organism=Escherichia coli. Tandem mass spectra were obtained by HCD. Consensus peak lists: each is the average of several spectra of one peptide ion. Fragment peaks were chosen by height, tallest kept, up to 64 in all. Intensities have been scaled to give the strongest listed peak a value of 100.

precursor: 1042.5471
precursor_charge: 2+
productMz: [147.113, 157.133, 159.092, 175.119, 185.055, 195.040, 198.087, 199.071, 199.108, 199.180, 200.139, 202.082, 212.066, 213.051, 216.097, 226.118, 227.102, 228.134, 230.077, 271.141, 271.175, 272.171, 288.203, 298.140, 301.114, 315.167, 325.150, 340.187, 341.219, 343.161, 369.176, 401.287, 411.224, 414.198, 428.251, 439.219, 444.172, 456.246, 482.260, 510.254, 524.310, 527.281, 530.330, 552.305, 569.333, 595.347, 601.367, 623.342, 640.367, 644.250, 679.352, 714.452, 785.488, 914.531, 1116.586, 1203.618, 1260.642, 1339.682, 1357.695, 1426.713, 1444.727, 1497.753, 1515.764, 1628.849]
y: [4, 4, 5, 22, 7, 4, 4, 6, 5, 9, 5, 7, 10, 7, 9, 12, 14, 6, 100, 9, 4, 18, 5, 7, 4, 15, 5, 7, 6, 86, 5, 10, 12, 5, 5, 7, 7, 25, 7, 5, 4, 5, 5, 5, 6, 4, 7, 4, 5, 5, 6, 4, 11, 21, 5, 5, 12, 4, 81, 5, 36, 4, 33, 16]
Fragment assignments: 230.077 b2; 343.161 b3; 1357.695 y13; 1444.727 y14; 1515.764 y15; 456.246 b4; 175.119 y1; 914.531 y8; 1628.849 y16; 315.167 a3; 1260.642 y12; 785.488 y7; 212.066 b2-H2O; 401.287 y3; 213.051 b2-NH3; 444.172 int(PGSSD); 202.082 a2; 439.219 b4-NH3; 601.367 y5; 228.134 int(NL); 341.219 int(NLL); 679.352 y13++; 569.333 b5; 428.251 a4; 1116.586 y10; 288.203 y2; 325.150 b3-H2O; 640.367 b6; 1426.713 y14-H2O; 200.139 int(NL-CO); 1203.618 y11; 530.330 y4; 552.305 b5-NH3; 1497.753 y15-H2O; 714.452 y6; 623.342 b6-NH3; 271.175 y2-NH3; 1339.682 y13-H2O
Suggested sequence: DNLLLASPGSSDEALAEILR, very strong, 99%
Chemical formula: C89H150N24O33
Calculated monoisotopic mass: 2083.0797 Da
Residues the ladder does not order: D1-N2, S11-D12